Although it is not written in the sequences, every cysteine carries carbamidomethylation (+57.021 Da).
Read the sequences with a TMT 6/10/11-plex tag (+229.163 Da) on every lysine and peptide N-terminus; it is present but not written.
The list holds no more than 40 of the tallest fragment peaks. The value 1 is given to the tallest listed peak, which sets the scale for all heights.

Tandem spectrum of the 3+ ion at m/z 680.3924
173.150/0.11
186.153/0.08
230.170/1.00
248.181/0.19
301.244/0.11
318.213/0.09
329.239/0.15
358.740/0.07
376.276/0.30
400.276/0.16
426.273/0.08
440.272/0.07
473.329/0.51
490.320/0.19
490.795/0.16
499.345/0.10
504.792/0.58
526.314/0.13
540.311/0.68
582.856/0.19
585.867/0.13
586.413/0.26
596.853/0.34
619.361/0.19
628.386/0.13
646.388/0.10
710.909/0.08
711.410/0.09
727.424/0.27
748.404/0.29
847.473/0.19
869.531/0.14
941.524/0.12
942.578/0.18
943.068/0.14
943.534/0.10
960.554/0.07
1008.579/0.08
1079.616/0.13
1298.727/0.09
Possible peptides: {"EKYEAIVEENK": "near certain, 99%"}
Modified residues: only the fixed ones
Chemical formula: C83[13C]12H154N17[15N]3O28
Theoretical neutral mass: 2038.1555 Da
Precursor error: -0.1 ppm
Share of listed intensity explained: 56%
Organism: Homo sapiens
Precursor neutral mass: 2038.155 Da
Order taken from the database: E1-K2
Peak annotations: intact tag = 230.17 | b2++ = 358.74 | y1 = 376.28 | b3++ = 440.27 | y2 = 490.32 | b4++ = 504.79 | b5++ = 540.31 | b6++ = 596.85 | y3 = 619.36 | b7++ = 646.39 | b8++ = 710.91 | b8++ M+1 = 711.41 | y4 = 748.40 | y5 = 847.47 | y6-NH3 = 943.53 | y6 = 960.55 | b4 = 1008.58 | b5 = 1079.62
Probable second peptide in the scan: VAVEAKNPADLPK (3+, m/z 680.42): b2 = 400.28 | y2 = 473.33 | b3 = 499.35 | y3 = 586.41 | b4 = 628.39 | y6 = 869.53

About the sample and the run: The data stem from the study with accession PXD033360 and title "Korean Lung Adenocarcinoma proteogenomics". Species sampled: Homo sapiens. The sample: material: lung tissue; clinical group: never-smoker lung adenocarcinoma without EGFR or ALK alteration; extract: tryptic peptides, high-pH reversed-phase fraction, global proteome; fraction: 6. Digestion enzyme: trypsin. Acquired on Q Exactive with HCD.